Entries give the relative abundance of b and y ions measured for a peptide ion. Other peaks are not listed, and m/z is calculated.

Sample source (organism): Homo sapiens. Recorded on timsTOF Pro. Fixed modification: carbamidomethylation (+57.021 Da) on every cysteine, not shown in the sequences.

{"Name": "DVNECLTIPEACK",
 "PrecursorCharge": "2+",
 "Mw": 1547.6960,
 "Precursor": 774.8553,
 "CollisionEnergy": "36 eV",
 "Mz": [307.143, 329.146, 378.181, 458.188, 507.223, 604.276, 618.219, 717.360, 731.303, 818.408, 832.351, 931.492, 945.435, 1091.522, 1334.608],
 "intensity": [4812, 5396, 5396, 3975, 2260, 10000, 3264, 7407, 4519, 2175, 1339, 2092, 3640, 2468, 879],
 "ann": ["y2", "b3", "y3", "b4", "y4", "y5", "b5", "y6", "b6", "y7", "b7", "y8", "b8", "y9", "y11"]}

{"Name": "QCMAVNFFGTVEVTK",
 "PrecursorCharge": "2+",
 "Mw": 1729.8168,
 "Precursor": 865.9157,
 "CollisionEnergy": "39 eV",
 "Mz": [289.096, 420.137, 476.271, 590.242, 733.409, 880.477, 998.422, 1027.546, 1141.589, 1240.657, 1311.694, 1442.735],
 "intensity": [3984, 7559, 4553, 5366, 6831, 6260, 10000, 2114, 5854, 6421, 3821, 5449],
 "ann": ["b2", "b3", "y4", "b5", "y7", "y8", "b8", "y9", "y10", "y11", "y12", "y13"]}

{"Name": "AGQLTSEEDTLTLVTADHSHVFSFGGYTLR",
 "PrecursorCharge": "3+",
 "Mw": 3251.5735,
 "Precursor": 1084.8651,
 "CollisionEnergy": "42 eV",
 "Mz": [257.124, 370.208, 471.256, 558.288, 666.357, 687.331, 816.373, 897.932, 900.457, 947.466, 1047.526, 1145.532, 1161.598, 1219.111, 1348.154, 1391.670, 1442.193],
 "intensity": [4250, 3438, 3813, 4624, 5186, 4812, 5376, 5312, 4126, 10000, 3625, 1250, 4688, 1937, 4937, 2188, 4624],
 "ann": ["b3", "b4", "b5", "b6", "y6", "b7", "b8", "y16 2+", "y8", "y17 2+", "y9", "b11", "y21 2+", "y22 2+", "y24 2+", "y25 2+", "y26 2+"]}

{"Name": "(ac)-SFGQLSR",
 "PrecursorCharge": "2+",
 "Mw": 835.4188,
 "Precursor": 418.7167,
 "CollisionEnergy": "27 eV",
 "Mz": [277.118, 375.235, 503.294, 560.315, 575.282, 707.383],
 "intensity": [2106, 2327, 2438, 10000, 2466, 4431],
 "ann": ["b2", "y3", "y4", "y5", "b5", "y6"]}

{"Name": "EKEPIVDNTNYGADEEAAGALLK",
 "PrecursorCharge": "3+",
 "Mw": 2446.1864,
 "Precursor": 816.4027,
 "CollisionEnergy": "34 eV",
 "Mz": [387.187, 501.340, 513.759, 572.377, 597.324, 643.414, 652.312, 680.823, 696.393, 716.341, 772.456, 773.855, 901.499, 925.463, 1016.526, 1140.553, 1144.584],
 "intensity": [4692, 5845, 7383, 6079, 6846, 7310, 5771, 7925, 5308, 9771, 7539, 10000, 5693, 3845, 6768, 1846, 2000],
 "ann": ["b3", "y5", "b9 2+", "y6", "b5", "y7", "b11 2+", "b12 2+", "b6", "b13 2+", "y8", "b14 2+", "y9", "b8", "y10", "b10", "y12"]}

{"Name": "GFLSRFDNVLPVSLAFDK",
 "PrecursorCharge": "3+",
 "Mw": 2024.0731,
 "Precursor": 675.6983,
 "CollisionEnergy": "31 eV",
 "Mz": [438.745, 601.843, 680.361, 708.383, 779.430, 876.483, 882.478, 989.567, 1149.605, 1246.658],
 "intensity": [5469, 10000, 6602, 5469, 6802, 6133, 8599, 3867, 3467, 2467],
 "ann": ["y8 2+", "y11 2+", "y6", "b6", "y7", "y8", "b16 2+", "y9", "b10", "b11"]}

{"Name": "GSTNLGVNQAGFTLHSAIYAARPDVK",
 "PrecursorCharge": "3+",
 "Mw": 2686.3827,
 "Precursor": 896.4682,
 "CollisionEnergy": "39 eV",
 "Mz": [343.203, 360.151, 378.722, 458.261, 473.235, 530.257, 629.325, 664.359, 720.902, 756.436, 771.425, 844.960, 871.427, 873.470, 908.989, 919.500, 966.484, 973.018, 1030.040, 1032.584, 1079.574, 1103.621, 1108.085, 1164.627, 1190.653, 1221.612, 1221.648],
 "intensity": [4768, 5640, 4883, 4419, 4419, 3896, 4651, 5757, 5874, 3430, 5176, 8081, 4709, 8374, 6743, 5293, 3257, 6162, 4768, 3198, 3953, 3662, 10000, 4534, 4827, 1511, 581],
 "ann": ["y6 2+", "b4", "y7 2+", "y4", "b5", "b6", "b7", "y12 2+", "y13 2+", "y7", "y14 2+", "y15 2+", "b9", "y16 2+", "y17 2+", "y8", "b19 2+", "y18 2+", "y19 2+", "y9", "y20 2+", "y10", "y21 2+", "y22 2+", "y11", "b24 2+", "y23 2+"]}

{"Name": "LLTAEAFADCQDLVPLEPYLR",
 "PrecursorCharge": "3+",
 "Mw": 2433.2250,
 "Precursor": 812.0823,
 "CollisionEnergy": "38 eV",
 "Mz": [444.253, 493.787, 528.303, 548.319, 599.340, 677.362, 746.408, 790.446, 817.445, 887.499, 932.472, 953.972, 986.567, 1099.651, 1214.678, 1335.589, 1448.673],
 "intensity": [4849, 4026, 2295, 3464, 433, 2122, 4114, 2338, 3464, 10000, 4373, 1082, 2251, 3940, 4546, 2467, 1299],
 "ann": ["y7 2+", "y8 2+", "b5", "y4", "b6", "y5", "b7", "y6", "b8", "y7", "b9", "y16 2+", "y8", "y9", "y10", "b12", "b13"]}

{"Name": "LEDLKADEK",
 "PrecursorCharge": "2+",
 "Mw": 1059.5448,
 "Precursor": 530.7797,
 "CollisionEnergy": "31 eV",
 "Mz": [276.155, 358.161, 391.182, 462.219, 471.245, 590.314, 670.377, 703.398, 785.404, 818.425, 914.447, 947.468],
 "intensity": [4973, 4612, 3833, 10000, 4197, 5493, 3420, 3730, 5024, 6733, 4561, 7358],
 "ann": ["y2", "b3", "y3", "y4", "b4", "y5", "b6", "y6", "b7", "y7", "b8", "y8"]}

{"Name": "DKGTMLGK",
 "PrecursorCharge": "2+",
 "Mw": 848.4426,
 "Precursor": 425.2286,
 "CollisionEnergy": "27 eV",
 "Mz": [244.129, 317.218, 448.259, 533.239, 549.307, 606.328, 646.323],
 "intensity": [5986, 4011, 5640, 4070, 5464, 10000, 5059],
 "ann": ["b2", "y3", "y4", "b5", "y5", "y6", "b6"]}